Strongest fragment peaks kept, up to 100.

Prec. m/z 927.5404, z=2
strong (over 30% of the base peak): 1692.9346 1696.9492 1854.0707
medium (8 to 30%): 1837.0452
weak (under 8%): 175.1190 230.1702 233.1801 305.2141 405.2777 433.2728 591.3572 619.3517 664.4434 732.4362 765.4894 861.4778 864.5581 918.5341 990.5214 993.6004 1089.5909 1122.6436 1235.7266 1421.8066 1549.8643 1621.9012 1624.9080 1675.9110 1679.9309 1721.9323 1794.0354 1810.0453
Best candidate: [TMTpro]-QWIEEVTGK[TMTpro]R
Estimated confidence: confident, 99%
Chemical formula: C71[13C]14H138N18[15N]4O23; Error: +0.3 ppm; Explained intensity: 59%; Bond coverage: 8 of 9; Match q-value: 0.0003; Protein match: Calponin (CNN1, A0A9F2NI02); Protein positions: 36-45; Taxon: Python bivittatus
Assigned peaks: y1 175.1190; tag ion 305.2141; a1 405.2777; b1 433.2728; a2 591.3572; b2 619.3517; y3 664.4434; b3 732.4362; y4 765.4894; b4 861.4778; y5 864.5581; prec-H2O²⁺ 918.5341; b5 990.5214; y6 993.6004; b6 1089.5909; y7 1122.6436; y8 1235.7266; y9 1421.8066; prec 1854.0707

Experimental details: The specimen is from Python bivittatus. Sample conditions: material: heart ventricle tissue; mixed: pooled feeding timepoints (TMT multiplex). enzyme=trypsin. MS instrument: Q Exactive HF-X. Note that fragments of known charge are reported as if singly charged.